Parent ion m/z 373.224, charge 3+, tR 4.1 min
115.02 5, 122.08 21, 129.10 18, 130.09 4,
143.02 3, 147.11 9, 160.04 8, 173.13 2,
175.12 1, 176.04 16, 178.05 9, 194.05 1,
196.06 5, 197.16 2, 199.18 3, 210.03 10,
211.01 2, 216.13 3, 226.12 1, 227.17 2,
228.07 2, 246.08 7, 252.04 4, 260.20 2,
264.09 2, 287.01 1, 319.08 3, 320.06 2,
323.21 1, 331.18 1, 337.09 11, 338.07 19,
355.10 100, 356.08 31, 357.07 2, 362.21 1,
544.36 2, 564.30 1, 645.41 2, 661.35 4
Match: KISKPTTTNK (90%)
Bond coverage: 4 of 9; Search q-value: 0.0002; Measured neutral mass: 1116.650 Da; Order not fixed by the main ion series: K1-K4, T8-N9
Ion assignments:
129.10,y1-18
130.09,y1-17
147.11,y1
331.18,y6^2+
362.21,y3
564.30,y5
661.35,y6

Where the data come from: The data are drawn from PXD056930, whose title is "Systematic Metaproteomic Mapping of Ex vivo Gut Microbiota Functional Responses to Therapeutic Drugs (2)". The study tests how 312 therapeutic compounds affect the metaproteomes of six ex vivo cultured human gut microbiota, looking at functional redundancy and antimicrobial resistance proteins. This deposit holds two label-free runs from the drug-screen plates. Cleavage enzyme: trypsin. Mass spectrometer Orbitrap Exploris 480, fragmentation HCD.